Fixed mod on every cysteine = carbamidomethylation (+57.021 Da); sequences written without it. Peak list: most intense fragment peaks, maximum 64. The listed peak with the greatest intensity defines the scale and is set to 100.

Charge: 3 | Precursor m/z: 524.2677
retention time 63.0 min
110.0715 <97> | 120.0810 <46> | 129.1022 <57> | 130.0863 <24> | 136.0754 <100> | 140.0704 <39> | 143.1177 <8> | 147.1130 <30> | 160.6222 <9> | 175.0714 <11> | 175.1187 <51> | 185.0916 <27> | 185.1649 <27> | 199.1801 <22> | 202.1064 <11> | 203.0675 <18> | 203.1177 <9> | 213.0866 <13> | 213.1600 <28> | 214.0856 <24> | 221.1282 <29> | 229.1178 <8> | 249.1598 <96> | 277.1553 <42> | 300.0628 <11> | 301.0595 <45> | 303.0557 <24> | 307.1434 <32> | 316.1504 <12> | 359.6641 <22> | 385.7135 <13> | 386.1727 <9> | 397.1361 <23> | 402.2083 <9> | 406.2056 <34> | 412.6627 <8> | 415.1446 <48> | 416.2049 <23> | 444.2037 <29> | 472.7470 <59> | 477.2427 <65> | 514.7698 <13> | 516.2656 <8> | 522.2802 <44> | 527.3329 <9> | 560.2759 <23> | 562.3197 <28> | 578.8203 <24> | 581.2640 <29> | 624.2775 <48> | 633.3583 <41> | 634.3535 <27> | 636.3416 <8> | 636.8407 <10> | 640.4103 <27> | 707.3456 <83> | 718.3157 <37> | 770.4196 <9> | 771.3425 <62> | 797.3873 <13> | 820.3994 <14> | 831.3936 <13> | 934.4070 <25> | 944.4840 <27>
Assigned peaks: y1 +K (147.1130); y2 +C (307.1434); y3 +H (444.2037); y4 +H (581.2640); y5 +H (718.3157); y5 2+ (359.6641); y6 +L (831.3936); y6 2+ (416.2049); y7 +L (944.4840); y7 2+ (472.7470); y8 2+ +V (522.2802); y9 2+ +L (578.8203); y10 2+ +D (636.3416); b2 +[-17.0265]-QT (213.0866); b4 +SD (415.1446); y1-H2O (129.1022); y1-NH3 (130.0863); b4-H2O (397.1361); a2 (185.0916); SDL internal (316.1504); immonium H (110.0715); y10 2+ isotope (636.8407)
Interpretation: [-17.0265]-QTSDLVLLHHHCK
Estimated confidence: 90%
Molecular formula: C68H107N21O20S
Monoisotopic mass: 1569.7722 Da
Bond coverage: 11 of 12
From protein: Polyamine-modulated factor 1-binding protein 1 (PMFBP1, Q8TBY8)
Protein positions: 121-133
Observed mass: 1569.781 Da

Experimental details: Origin (species): Homo sapiens. The sample: material: ejaculated spermatozoa. The proteins had been digested by trypsin. Fragmentation type: HCD.